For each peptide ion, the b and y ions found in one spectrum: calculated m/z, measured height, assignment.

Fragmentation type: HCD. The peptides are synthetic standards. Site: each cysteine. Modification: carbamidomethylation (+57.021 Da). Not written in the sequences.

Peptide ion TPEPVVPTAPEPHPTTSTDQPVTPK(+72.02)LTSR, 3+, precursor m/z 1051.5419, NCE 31
175.119 115 y1
199.108 250 b2
262.151 59 y2
328.150 395 b3
363.199 11 y3
387.229 24 y6^2
425.203 82 b4
524.271 304 b5
535.814 65 y9^2
623.340 544 b6
676.399 20 y5
676.846 31 b13^2
725.372 21 b14^2
773.452 165 y6
869.936 5 b17^2
874.499 86 y7
892.477 49 b9
900.971 161 y16^2
920.460 31 b18^2
969.500 11 y17^2
977.973 105 b19^2
989.530 6 b10
1018.026 389 y18^2
1042.003 38 b20^2
1070.620 158 y9
1090.529 34 b21^2
1118.573 94 b11
1131.074 136 y20^2
1166.593 73 y21^2
1198.679 132 y10
1215.626 29 b12
1217.116 54 y22^2
1265.643 999 y23^2
1313.706 21 y11
1315.177 84 y24^2
1352.684 61 b13
1364.711 45 y25^2
1395.714 18 b26^2
1413.238 114 y26^2
1414.754 227 y12
1446.237 9 b27^2
1477.759 53 y27^2
1501.786 45 y13
1602.833 23 y14
1703.881 4 y15
1800.934 67 y16

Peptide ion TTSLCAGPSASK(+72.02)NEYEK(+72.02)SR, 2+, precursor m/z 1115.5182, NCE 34
175.119 413 y1
203.103 86 b2
262.151 165 y2
290.135 110 b3
462.267 199 y3
591.310 119 y4
754.373 219 y5
770.368 94 y12^2
883.416 123 y6
997.458 313 y7
1197.575 179 y8
1284.607 585 y9
1355.644 291 y10
1442.676 140 y11
1539.729 694 y12
1596.750 999 y13
1667.787 437 y14

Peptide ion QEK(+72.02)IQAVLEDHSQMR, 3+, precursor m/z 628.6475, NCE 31
175.119 999 y1
258.108 273 b2
286.158 73 b4^2
306.159 16 y2
329.658 172 y5^2
387.172 200 y6^2
434.218 149 y3
451.693 215 y7^2
458.225 127 b3
508.235 458 y8^2
521.250 249 y4
557.769 280 y9^2
571.309 212 b4
593.288 339 y10^2
657.317 309 y11^2
658.309 472 y5
713.859 169 y12^2
770.404 172 b6
773.336 234 y6
813.917 108 y13^2
902.378 517 y7
982.557 45 b8
1015.463 684 y8
1114.531 103 y9
1185.568 300 y10
1313.627 48 y11
1426.711 17 y12

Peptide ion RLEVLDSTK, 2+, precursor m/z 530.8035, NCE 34
147.113 446 y1
248.160 211 y2
270.192 14 b2
306.197 16 b5^2
335.193 401 y3
363.711 7 b6^2
399.235 115 b3
450.219 66 y4
498.303 230 b4
563.304 32 y5
611.388 222 b5
662.372 42 y6
726.414 999 b6
813.446 319 b7
904.499 46 y8
914.494 239 b8

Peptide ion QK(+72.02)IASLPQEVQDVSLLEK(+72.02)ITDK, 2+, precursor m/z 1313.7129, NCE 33
147.113 103 y1
262.140 145 y2
329.182 999 b2
363.187 184 y3
442.266 428 b3
600.335 132 b5
676.388 208 y5
805.430 225 y6
918.514 195 y7
1118.630 315 y9
1217.699 121 y10
1914.007 259 y16